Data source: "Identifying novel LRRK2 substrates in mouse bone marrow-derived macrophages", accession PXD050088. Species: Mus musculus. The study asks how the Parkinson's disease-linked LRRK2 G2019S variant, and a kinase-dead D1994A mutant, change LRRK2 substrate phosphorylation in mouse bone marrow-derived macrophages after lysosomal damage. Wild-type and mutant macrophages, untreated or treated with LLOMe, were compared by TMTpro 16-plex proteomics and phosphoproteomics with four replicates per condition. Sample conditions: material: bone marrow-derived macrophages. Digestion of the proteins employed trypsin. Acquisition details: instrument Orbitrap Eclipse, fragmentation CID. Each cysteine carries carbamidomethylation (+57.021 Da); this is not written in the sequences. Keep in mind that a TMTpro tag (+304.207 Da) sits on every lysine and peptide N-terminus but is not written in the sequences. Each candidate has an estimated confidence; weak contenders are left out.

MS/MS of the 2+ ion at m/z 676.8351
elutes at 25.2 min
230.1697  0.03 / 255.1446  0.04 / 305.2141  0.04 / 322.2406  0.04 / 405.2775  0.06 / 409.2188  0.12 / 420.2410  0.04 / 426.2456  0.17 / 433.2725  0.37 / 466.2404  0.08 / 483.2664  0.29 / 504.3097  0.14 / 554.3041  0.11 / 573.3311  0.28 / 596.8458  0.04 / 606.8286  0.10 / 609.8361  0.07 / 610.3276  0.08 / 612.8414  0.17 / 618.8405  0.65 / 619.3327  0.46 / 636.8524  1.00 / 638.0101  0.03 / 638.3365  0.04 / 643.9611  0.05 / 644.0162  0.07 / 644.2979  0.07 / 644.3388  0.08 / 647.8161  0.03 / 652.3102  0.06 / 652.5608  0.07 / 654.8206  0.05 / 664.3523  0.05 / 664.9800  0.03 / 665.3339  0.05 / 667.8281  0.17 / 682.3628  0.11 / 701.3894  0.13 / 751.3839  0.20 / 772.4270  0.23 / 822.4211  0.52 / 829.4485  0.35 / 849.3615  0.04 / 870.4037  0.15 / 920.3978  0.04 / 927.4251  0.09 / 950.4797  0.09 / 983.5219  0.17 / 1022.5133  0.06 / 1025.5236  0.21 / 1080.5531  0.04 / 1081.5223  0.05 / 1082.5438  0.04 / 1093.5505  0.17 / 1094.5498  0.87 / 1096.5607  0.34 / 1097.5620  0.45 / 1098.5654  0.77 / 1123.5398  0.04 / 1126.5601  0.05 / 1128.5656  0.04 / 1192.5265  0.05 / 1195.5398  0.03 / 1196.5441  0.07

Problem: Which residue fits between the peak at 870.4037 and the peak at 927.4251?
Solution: The gap is 57.0214, which matches glycine (G), residue mass 57.0215.

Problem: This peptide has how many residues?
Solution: Residue count: 10.

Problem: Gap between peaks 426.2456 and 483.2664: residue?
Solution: The difference is 57.0208, which corresponds to glycine (G), residue mass 57.0215.

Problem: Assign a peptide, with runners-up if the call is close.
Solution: QAS(+79.97)QAGPGPR
Match probability: 99%

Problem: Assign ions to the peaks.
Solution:
255.1446	y2-NH3
305.2141	tag ion
405.2775	a1
409.2188	y4-NH3
426.2456	y4
433.2725	b1
466.2404	y5-NH3
483.2664	y5
504.3097	b2
554.3041	y6
573.3311	b3-H3PO4
665.3339	y7-NH3
667.8281	prec-H2O++
682.3628	y7
701.3894	b4-H3PO4
751.3839	y8-H3PO4
772.4270	b5-H3PO4
822.4211	y9-H3PO4
829.4485	b6-H3PO4
849.3615	y8
870.4037	b5
920.3978	y9
927.4251	b6
983.5219	b8-H3PO4

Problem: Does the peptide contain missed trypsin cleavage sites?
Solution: Missed sites: 0.

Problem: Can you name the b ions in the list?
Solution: b1, b2, b5 and b6.

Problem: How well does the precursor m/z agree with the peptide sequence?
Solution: By calculation the m/z is 676.8358, which means an error of -1.0 ppm.

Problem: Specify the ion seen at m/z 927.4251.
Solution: mz=927.4251; ion=b6; description=the first 6 residues (QASQAG), charge 1+